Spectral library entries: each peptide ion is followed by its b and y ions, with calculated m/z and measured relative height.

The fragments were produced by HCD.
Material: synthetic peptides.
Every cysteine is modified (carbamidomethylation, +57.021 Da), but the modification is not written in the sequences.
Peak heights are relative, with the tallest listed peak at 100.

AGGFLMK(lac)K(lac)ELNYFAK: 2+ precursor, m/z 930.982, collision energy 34
{129.066, 13} "b2"
{147.113, 44} "y1"
{186.087, 42} "b3"
{218.150, 73} "y2"
{333.156, 77} "b4"
{365.218, 77} "y3"
{446.240, 38} "b5"
{528.282, 59} "y4"
{577.280, 18} "b6"
{610.323, 7} "b10^2"
{642.325, 70} "y5"
{642.845, 10} "y9^2"
{755.409, 52} "y6"
{777.396, 9} "b7"
{884.451, 78} "y7"
{977.512, 6} "b8"
{1084.567, 100} "y8"
{1284.683, 71} "y9"
{1415.724, 60} "y10"
{1528.808, 18} "y11"

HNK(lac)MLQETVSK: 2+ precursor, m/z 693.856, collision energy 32
{147.113, 100} "y1"
{234.145, 95} "y2"
{252.109, 90} "b2"
{333.213, 35} "y3"
{412.708, 7} "b6^2"
{434.261, 13} "y4"
{452.225, 24} "b3"
{477.229, 30} "b7^2"
{527.753, 17} "b8^2"
{563.304, 16} "y5"
{577.287, 9} "b9^2"
{583.266, 34} "b4"
{625.326, 8} "y10^2"
{691.362, 7} "y6"
{696.350, 59} "b5"
{804.446, 22} "y7"
{824.408, 13} "b6"
{935.487, 16} "y8"
{953.451, 20} "b7"
{1054.499, 37} "b8"
{1135.603, 26} "y9"
{1249.646, 65} "y10"

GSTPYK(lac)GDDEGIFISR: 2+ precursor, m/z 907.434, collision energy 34
{175.119, 23} "y1"
{262.151, 13} "y2"
{375.235, 8} "y3"
{522.303, 23} "y4"
{635.388, 3} "y5"
{654.825, 5} "y11^2"
{692.409, 19} "y6"
{784.883, 22} "y13^2"
{821.452, 23} "y7"
{835.407, 5} "y14^2"
{936.479, 21} "y8"
{1051.505, 10} "y9"
{1108.527, 100} "y10"
{1308.643, 49} "y11"
{1471.706, 16} "y12"
{1568.759, 17} "y13"

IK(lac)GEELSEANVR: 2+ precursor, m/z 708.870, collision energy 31
{175.119, 14} "y1"
{274.187, 2} "y2"
{314.207, 35} "b2"
{371.229, 12} "b3"
{388.230, 5} "y3"
{459.267, 9} "y4"
{500.271, 2} "b4"
{515.259, 1} "b9^2"
{523.759, 1} "y9^2"
{552.270, 1} "y10^2"
{588.310, 7} "y5"
{629.314, 4} "b5"
{652.328, 14} "y11^2"
{675.342, 24} "y6"
{742.398, 1} "b6"
{788.426, 16} "y7"
{917.469, 19} "y8"
{958.473, 1} "b8"
{1029.510, 1} "b9"
{1046.511, 9} "y9"
{1103.533, 100} "y10"
{1143.553, 1} "b10"
{1303.649, 4} "y11"

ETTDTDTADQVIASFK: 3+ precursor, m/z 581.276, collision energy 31
{147.113, 100} "y1"
{231.098, 21} "b2"
{283.171, 3} "y5^2"
{294.181, 51} "y2"
{332.145, 5} "b3"
{332.705, 2} "y6^2"
{381.213, 22} "y3"
{396.734, 2} "y7^2"
{452.250, 49} "y4"
{489.766, 4} "y9^2"
{548.220, 2} "b5"
{565.334, 63} "y5"
{648.328, 3} "y12^2"
{663.247, 4} "b6"
{664.403, 31} "y6"
{792.461, 21} "y7"
{835.332, 20} "b8"
{907.488, 18} "y8"
{950.359, 7} "b9"
{978.525, 1} "y9"
{1078.417, 6} "b10"
{1194.600, 2} "y11"

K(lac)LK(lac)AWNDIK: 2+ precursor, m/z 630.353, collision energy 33
{147.113, 28} "y1"
{260.197, 39} "y2"
{314.207, 26} "b2"
{375.224, 11} "y3"
{386.224, 2} "b5^2"
{473.753, 5} "y7^2"
{489.267, 19} "y4"
{500.759, 2} "b7^2"
{514.324, 51} "b3"
{530.295, 2} "y8^2"
{585.361, 14} "b4"
{675.346, 33} "y5"
{746.383, 64} "y6"
{771.440, 3} "b5"
{946.499, 100} "y7"
{1000.510, 11} "b7"
{1059.583, 29} "y8"

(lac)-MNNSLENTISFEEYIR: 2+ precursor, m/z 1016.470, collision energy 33
{175.119, 25} "y1"
{288.203, 7} "y2"
{451.266, 20} "y3"
{580.309, 18} "y4"
{709.352, 21} "y5"
{856.420, 22} "y6"
{943.452, 100} "y7"
{1056.536, 35} "y8"
{1157.584, 28} "y9"
{1271.627, 50} "y10"
{1400.669, 59} "y11"
{1513.753, 26} "y12"
{1600.785, 19} "y13"
{1714.828, 2} "y14"

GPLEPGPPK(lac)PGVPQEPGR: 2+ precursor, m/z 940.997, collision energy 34
{155.081, 33} "b2"
{175.119, 25} "y1"
{268.166, 13} "b3"
{329.193, 24} "y3"
{397.208, 10} "b4"
{665.859, 100} "y12^2"
{683.347, 66} "y6"
{694.370, 9} "y13^2"
{742.896, 48} "y14^2"
{936.490, 81} "y9"
{1136.606, 5} "y10"
{1198.647, 6} "b12"
{1233.659, 32} "y11"
{1330.711, 21} "y12"
{1387.733, 18} "y13"
{1484.786, 74} "y14"

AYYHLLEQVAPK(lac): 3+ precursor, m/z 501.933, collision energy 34
{110.071, 63} "y1^2"
{235.108, 21} "b2"
{535.230, 43} "b4"
{553.814, 60} "y9^2"
{635.346, 24} "y10^2"
{648.314, 57} "b5"
{716.877, 14} "y11^2"
{743.393, 56} "y6"
{761.398, 58} "b6"
{856.477, 64} "y7"
{969.562, 100} "y8"
{1106.620, 18} "y9"

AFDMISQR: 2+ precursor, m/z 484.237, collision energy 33
{175.119, 26} "y1"
{219.113, 19} "b2"
{303.178, 5} "y2"
{334.140, 33} "b3"
{390.210, 36} "y3"
{465.180, 1} "b4"
{503.294, 33} "y4"
{634.334, 45} "y5"
{749.361, 100} "y6"
{896.429, 4} "y7"

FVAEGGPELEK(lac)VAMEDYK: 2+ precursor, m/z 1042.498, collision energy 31
{147.113, 30} "y1"
{247.144, 99} "b2"
{310.176, 49} "y2"
{318.181, 61} "b3"
{425.203, 21} "y3"
{447.224, 10} "b4"
{504.245, 8} "b5"
{554.246, 29} "y4"
{561.267, 8} "b6"
{615.306, 5} "b11^2"
{685.286, 47} "y5"
{756.323, 100} "y6"
{762.369, 20} "y12^2"
{787.362, 13} "b8"
{790.879, 6} "y13^2"
{819.390, 6} "y14^2"
{830.400, 2} "b15^2"
{855.392, 37} "y7"
{883.911, 3} "y15^2"
{919.430, 4} "y16^2"
{968.964, 1} "y17^2"
{969.445, 7} "b17^2"
{1029.489, 6} "b10"
{1055.508, 34} "y8"
{1184.550, 81} "y9"
{1229.605, 12} "b11"
{1297.634, 25} "y10"
{1399.710, 2} "b13"
{1426.677, 1} "y11"
{1523.730, 44} "y12"
{1580.751, 18} "y13"
{1637.773, 29} "y14"
{1766.815, 15} "y15"
{1837.852, 14} "y16"
{1937.884, 1} "b17"

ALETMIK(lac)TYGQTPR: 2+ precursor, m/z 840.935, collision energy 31
{175.119, 57} "y1"
{185.128, 32} "b2"
{272.172, 85} "y2"
{314.171, 37} "b3"
{373.219, 19} "y3"
{415.219, 19} "b4"
{430.233, 4} "b7^2"
{501.278, 22} "y4"
{511.767, 3} "y8^2"
{546.259, 20} "b5"
{558.299, 36} "y5"
{568.309, 4} "y9^2"
{654.829, 4} "b11^2"
{721.363, 11} "y6"
{822.410, 100} "y7"
{859.459, 1} "b7"
{1022.527, 68} "y8"
{1123.570, 1} "b9"
{1135.611, 49} "y9"
{1266.651, 23} "y10"
{1367.699, 12} "y11"
{1496.741, 4} "y12"

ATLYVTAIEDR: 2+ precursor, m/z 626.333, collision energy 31
{173.092, 8} "b2"
{175.119, 100} "y1"
{286.176, 20} "b3"
{290.146, 6} "y2"
{419.188, 1} "y3"
{449.239, 7} "b4"
{532.273, 8} "y4"
{548.308, 5} "b5"
{603.310, 20} "y5"
{704.357, 37} "y6"
{803.426, 36} "y7"
{966.489, 15} "y8"
{1079.573, 7} "y9"